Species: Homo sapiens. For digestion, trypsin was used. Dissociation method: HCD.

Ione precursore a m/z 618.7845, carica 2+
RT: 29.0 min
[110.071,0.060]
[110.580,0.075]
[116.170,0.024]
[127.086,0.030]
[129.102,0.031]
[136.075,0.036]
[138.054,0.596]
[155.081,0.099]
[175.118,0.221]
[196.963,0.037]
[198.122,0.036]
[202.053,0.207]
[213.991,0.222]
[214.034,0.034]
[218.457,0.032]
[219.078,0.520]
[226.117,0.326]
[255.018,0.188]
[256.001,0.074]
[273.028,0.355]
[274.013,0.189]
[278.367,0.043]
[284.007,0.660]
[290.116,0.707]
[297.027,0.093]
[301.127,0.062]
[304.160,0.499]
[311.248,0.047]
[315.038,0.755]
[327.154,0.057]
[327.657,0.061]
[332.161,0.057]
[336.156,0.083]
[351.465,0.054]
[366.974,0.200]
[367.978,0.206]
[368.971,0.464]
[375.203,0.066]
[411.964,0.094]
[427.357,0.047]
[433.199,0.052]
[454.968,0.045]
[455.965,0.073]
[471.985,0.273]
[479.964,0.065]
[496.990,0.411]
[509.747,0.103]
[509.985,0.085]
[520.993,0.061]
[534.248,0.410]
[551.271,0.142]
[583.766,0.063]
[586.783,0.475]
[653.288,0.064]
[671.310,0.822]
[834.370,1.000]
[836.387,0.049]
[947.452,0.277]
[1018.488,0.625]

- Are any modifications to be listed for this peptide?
  Yes, it is modified: oxidation on M2.

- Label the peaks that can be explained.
  * 110.071 = Imm-H
* 136.075 = Imm-Y
* 155.081 = b2-CH4SO
* 175.118 = y1
* 219.078 = b2
* 226.117 = b3-CH4SO
* 290.116 = b3
* 301.127 = YH internal
* 304.160 = y2
* 327.154 = y5-H2O^2
* 332.161 = M[+15.9949]AL internal
* 336.156 = y5^2
* 433.199 = y3
* 509.747 = y8^2
* 534.248 = y4
* 586.783 = precursor-CH4SO^2
* 671.310 = y5
* 834.370 = y6
* 947.452 = y7
* 1018.488 = y8

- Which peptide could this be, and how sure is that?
  AM[+15.9949]ALYHTEER
Reliability: confident, 99%
Not ruled out: none close

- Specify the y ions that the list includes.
  y1, y2, y3, y4, y5, y6, y7 and y8.

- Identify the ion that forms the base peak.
  The ion at m/z 834.370 is y6, corresponding to the last 6 residues (YHTEER), charge 1+.